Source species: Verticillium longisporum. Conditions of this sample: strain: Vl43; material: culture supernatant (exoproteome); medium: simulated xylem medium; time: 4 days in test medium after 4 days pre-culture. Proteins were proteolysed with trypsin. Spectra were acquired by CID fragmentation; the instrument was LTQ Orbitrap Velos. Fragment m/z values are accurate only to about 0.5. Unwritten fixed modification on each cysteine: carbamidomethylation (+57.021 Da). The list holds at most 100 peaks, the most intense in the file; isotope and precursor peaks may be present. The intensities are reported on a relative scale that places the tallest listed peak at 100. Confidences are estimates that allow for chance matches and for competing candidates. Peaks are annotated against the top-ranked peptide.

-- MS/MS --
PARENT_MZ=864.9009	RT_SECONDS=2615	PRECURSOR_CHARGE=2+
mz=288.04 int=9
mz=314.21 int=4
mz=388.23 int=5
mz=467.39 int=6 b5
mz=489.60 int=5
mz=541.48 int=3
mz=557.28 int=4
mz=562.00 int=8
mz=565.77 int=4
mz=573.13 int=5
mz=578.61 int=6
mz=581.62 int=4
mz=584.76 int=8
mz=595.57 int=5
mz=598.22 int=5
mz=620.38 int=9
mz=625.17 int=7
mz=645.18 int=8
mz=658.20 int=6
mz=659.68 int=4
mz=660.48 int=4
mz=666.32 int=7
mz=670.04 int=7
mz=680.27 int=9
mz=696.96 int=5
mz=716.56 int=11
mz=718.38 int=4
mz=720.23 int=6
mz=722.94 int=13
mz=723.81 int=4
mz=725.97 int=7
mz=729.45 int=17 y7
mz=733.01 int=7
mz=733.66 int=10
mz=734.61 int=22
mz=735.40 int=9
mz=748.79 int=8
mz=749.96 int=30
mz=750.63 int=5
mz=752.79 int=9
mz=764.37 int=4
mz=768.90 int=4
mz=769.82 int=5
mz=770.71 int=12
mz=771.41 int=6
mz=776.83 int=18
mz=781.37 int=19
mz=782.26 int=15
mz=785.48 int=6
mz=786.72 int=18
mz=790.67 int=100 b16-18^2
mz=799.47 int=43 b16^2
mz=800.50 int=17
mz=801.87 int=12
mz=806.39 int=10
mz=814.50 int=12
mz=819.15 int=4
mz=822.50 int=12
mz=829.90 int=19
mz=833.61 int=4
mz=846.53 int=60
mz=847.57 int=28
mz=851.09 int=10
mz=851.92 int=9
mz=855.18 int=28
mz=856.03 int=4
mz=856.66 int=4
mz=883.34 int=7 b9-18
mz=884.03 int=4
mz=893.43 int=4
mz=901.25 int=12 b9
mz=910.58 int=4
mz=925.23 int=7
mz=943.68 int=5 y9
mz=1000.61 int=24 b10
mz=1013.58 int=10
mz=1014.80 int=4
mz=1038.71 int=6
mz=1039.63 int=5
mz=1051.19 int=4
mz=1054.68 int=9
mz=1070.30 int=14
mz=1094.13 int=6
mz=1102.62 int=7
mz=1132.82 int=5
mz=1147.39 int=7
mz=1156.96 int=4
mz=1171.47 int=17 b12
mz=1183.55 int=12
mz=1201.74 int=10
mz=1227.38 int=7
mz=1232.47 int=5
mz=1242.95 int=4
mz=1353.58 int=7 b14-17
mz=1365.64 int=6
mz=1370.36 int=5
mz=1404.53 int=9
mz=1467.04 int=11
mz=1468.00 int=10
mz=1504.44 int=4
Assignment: GGHNTDGFDVGNAQNIL
Match probability: 0.99
Formula: C72H109N23O27
Precursor mass error: +0.5 ppm
Bond coverage: 6 of 16
Neutral mass: 1727.787 Da
Specificity: one end was not made by the enzyme
Order not shown by the fragments: G1-T5, D6-F8, G11-N12, A13-I16